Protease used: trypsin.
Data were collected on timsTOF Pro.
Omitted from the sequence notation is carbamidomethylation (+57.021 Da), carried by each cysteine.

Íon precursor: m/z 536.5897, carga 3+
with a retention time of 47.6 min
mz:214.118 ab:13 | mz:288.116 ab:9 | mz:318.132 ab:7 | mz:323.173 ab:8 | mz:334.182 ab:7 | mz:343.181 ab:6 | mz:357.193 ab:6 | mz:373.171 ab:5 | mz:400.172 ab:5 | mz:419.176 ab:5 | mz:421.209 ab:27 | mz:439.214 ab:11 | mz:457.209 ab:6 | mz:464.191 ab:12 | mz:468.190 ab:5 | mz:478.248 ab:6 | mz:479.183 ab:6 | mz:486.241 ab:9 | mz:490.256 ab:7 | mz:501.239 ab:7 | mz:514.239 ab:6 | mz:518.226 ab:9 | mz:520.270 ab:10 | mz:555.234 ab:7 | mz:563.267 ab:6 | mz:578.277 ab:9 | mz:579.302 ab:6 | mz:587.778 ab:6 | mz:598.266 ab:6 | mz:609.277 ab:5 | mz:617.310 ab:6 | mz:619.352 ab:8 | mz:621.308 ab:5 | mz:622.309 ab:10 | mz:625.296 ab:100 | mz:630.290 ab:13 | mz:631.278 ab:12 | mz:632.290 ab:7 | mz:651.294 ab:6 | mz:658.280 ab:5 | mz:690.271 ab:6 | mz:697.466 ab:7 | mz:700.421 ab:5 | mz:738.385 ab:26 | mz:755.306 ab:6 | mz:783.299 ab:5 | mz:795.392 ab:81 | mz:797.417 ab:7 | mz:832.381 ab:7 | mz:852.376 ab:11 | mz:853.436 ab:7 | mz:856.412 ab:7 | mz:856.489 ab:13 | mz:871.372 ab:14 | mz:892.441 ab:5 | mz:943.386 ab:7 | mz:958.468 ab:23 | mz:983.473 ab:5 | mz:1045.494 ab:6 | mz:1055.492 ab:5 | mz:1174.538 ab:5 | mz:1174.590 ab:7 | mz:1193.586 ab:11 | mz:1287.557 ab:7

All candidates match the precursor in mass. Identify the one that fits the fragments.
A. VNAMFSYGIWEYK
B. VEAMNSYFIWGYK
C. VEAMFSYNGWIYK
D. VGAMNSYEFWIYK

Which one? A, VNAMFSYGIWEYK. Matched b and y ions stand at 9 for A, 1 for B, 0 for C and 1 for D.

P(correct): 0.99
Peak labels:
ion	m/z
y3	439.21
y4	625.30
y5	738.39
y6	795.39
y7	958.47
y8	1045.49
b2	214.12
b5	563.27
b9	983.47
y3-H2O	421.21
y8-H2O++	514.24
y9-H2O	1174.54
y9-H2O++	587.78
b6-H2O	632.29
b8-H2O	852.38
internal GIW	357.19